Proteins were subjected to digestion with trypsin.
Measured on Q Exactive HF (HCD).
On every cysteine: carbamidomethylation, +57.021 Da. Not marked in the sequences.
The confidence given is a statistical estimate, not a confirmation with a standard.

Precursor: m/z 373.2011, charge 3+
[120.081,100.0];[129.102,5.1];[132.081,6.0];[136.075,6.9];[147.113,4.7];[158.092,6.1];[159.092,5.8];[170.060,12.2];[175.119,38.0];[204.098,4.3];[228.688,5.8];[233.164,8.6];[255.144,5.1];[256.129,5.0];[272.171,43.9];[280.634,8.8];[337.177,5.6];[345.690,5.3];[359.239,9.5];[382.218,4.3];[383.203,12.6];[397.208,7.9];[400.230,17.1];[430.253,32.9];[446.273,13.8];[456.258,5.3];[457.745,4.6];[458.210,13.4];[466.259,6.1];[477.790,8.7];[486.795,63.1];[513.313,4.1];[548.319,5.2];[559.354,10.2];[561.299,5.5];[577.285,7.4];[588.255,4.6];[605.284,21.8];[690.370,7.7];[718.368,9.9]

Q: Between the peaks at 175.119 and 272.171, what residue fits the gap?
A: The peaks are 97.052 apart, matching proline (P) with residue mass 97.053.

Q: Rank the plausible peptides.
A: WRDFLQPR, near certain

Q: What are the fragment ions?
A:
y1 175.119
y2 272.171
y3 400.230
y4 513.313
y7^2 466.259
b3 458.210
b4 605.284
b5 718.368
y1-NH3 158.092
y2-NH3 255.144
y3-H2O 382.218
y3-NH3 383.203
y7-NH3^2 457.745
b4-NH3 588.255
a4 577.285
a5 690.370
imm F 120.081
imm W 159.092

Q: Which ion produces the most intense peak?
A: What appears at m/z 120.081 is imm F, namely the immonium ion of phenylalanine.

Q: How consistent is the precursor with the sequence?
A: Theory gives m/z 373.2016; the error is then -1.2 ppm.